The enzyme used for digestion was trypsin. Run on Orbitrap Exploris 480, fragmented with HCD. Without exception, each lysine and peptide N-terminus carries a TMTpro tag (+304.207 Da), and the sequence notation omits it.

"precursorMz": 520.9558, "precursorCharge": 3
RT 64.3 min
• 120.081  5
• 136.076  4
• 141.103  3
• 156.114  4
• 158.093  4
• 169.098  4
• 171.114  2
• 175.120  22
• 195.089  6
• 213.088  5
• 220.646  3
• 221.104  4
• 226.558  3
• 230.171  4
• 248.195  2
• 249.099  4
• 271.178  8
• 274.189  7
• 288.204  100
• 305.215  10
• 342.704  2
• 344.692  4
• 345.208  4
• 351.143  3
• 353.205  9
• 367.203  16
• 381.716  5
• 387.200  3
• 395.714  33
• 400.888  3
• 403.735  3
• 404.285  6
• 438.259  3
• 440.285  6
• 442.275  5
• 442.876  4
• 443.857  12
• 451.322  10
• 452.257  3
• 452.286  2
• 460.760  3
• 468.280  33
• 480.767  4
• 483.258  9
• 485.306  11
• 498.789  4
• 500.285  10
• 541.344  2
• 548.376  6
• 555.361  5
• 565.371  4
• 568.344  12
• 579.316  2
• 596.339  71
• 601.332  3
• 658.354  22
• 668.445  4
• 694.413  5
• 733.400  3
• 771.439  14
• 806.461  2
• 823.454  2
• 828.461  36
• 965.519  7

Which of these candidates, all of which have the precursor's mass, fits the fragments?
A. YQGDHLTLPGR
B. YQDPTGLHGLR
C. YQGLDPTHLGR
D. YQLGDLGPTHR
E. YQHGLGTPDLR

E
Compare the matched b and y ions: 6 for A, 6 for B, 5 for C, 5 for D and 15 for E.

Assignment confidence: confident, 99%
Labelled peaks: 288.204 -> y2 | 596.339 -> b2 | 828.461 -> y8 | 395.714 -> b4(2+) | 468.280 -> b1 | 658.354 -> y6 | 175.120 -> y1 | 367.203 -> b3(2+) | 771.439 -> y7 | 568.344 -> a2 | 500.285 -> y4 | 305.215 -> whole tag | 271.178 -> y2-NH3 | 965.519 -> y9 | 195.089 -> internal HG | 440.285 -> a1 | 213.088 -> internal PD | 480.767 -> b6(2+) | 158.093 -> y1-NH3 | 136.076 -> Imm-Y | 387.200 -> b4-NH3(2+) | 601.332 -> y5 | 733.400 -> b3 | 452.257 -> b5(2+) | 171.114 -> internal GL | 579.316 -> b2-NH3